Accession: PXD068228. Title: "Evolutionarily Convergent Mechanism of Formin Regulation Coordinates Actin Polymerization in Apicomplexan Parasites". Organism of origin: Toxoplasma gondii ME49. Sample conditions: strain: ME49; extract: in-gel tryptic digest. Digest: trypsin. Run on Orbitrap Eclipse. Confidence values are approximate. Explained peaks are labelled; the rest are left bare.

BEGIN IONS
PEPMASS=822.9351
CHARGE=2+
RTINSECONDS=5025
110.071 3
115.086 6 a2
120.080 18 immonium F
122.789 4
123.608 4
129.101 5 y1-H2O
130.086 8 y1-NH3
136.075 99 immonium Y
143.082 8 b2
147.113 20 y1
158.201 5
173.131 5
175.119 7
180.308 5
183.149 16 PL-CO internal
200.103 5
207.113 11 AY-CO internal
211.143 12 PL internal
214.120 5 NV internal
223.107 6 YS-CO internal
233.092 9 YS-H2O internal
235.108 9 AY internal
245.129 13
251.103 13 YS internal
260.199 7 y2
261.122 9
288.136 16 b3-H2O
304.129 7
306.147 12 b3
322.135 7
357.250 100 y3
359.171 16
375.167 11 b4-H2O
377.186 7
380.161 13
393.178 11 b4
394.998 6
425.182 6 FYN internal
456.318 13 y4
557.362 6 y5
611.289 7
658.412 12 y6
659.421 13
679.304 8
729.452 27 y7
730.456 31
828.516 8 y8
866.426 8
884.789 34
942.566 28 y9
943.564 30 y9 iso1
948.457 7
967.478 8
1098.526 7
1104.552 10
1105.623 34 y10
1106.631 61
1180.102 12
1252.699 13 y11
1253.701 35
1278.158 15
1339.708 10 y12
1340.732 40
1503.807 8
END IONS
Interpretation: AAYSFYNVATTVPLK (confidence 0.99)
Molecular formula: C78H117N17O22
Theoretical neutral mass: 1643.8559 Da
Mass error: -0.2 ppm
Bond coverage: 13 of 14
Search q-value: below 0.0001
Source protein: Glycylpeptide N-tetradecanoyltransferase (TGME49_209160, A0A125YVL2)
Precursor neutral mass: 1643.856 Da
Order not shown by the fragments: none